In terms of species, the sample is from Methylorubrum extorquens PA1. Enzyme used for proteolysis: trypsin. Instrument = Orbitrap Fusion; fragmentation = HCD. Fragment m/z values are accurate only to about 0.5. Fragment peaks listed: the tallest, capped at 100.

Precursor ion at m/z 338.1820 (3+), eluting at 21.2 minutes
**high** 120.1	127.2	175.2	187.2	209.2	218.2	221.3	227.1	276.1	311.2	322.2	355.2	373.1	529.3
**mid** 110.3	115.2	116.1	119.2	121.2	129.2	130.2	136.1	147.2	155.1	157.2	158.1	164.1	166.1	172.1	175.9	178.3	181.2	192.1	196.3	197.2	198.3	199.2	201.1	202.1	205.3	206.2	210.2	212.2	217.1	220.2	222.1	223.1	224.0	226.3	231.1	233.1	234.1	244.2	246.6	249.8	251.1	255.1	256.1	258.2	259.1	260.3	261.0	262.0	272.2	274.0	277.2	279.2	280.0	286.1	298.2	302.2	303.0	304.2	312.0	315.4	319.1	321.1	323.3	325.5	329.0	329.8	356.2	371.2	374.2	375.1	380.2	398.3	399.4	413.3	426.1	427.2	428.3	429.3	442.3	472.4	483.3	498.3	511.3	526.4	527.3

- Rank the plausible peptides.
  - AHLFGNPTR, 0.99

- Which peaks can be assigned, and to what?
  120.1: immonium F, 175.2: y1, 187.2: y3++, 209.2: b2, 244.2: y4++, 276.1: y2, 322.2: b3, 373.1: y3, 374.2: y3 13C, 526.4: b5

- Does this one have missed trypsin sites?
  No site was missed.

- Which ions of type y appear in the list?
  y1, y2, y3 and y4.